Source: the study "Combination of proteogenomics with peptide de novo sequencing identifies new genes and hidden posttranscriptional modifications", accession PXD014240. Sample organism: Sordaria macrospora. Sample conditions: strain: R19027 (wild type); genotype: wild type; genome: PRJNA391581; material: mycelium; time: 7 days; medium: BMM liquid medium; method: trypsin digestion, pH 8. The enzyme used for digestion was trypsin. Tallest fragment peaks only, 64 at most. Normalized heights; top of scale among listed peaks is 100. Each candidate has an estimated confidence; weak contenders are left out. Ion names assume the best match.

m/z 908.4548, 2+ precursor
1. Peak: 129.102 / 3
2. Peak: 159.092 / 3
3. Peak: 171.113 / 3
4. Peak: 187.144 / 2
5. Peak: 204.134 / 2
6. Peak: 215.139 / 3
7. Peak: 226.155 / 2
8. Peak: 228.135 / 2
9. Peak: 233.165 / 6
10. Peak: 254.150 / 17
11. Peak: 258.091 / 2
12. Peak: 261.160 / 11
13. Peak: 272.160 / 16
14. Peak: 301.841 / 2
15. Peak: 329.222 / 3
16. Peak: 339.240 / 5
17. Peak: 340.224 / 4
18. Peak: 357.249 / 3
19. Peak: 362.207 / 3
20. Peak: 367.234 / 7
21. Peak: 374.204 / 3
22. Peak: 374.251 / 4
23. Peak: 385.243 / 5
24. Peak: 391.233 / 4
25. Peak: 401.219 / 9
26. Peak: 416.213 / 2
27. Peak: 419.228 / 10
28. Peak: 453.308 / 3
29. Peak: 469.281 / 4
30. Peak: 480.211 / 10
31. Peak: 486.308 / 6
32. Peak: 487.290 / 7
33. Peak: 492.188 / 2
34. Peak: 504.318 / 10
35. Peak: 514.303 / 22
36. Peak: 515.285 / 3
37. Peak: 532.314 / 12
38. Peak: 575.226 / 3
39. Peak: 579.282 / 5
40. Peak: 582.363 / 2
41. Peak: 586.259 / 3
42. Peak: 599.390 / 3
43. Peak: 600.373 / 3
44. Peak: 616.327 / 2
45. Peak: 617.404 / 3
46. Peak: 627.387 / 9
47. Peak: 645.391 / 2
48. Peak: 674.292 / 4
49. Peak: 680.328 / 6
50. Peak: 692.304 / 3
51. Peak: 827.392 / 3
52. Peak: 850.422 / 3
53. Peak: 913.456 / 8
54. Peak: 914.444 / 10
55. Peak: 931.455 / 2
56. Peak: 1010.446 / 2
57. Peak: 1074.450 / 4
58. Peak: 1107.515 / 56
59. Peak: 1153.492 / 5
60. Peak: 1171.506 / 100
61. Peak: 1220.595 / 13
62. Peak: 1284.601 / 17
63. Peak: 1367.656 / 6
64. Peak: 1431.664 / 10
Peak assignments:
- 204.134: y2+ +GK
- 480.211: y4+ +M(+15.99)E
- 579.282: y5+ +V
- 680.328: y6+ +T
- 827.392: y7+ +F
- 1074.450: y9+ +C(+57.02)S
- 1171.506: y10+ +P
- 586.259: y10++
- 1284.601: y11+ +L
- 1431.664: y12+ +F
- 171.113: b2+ +IG
- 272.160: b3+ +T
- 385.243: b4+ +L
- 532.314: b5+ +F
- 645.391: b6+ +L
- 129.102: y1-H2O+
- 416.213: y4-CH4SO+
- 515.285: y5-CH4SO+
- 616.327: y6-CH4SO+
- 1107.515: y10-CH4SO+
- 1153.492: y10-H2O+
- 1220.595: y11-CH4SO+
- 254.150: b3-H2O+
- 367.234: b4-H2O+
- 514.303: b5-H2O+
- 627.387: b6-H2O+
- 357.249: a4+
- 504.318: a5+
- 617.404: a6+
- 187.144: internal-TL-CO
- 215.139: internal-TL
- 233.165: internal-LF-CO
- 258.091: internal-PC(+57.02)
- 261.160: internal-LF
- 362.207: internal-TLF
- 419.228: internal-GTLF
- 492.188: internal-PC(+57.02)SF
- 692.304: internal-PC(+57.02)SFTV
Peptide: IGTLFLPC(+57.02)SFTVM(+15.99)EGK 99%
Elemental formula: C82H130N18O24S2
Mass error: +0.2 ppm
Protein match: DNA damage-inducible protein 1 (SMACR_01698, A0A8S8ZYK0)
Position in protein: 271-286
Organism: Sordaria macrospora
Observed mass: 1814.895 Da
Residues whose order the peaks leave open: I1-G2, C8-S9, M13-E14, G15-K16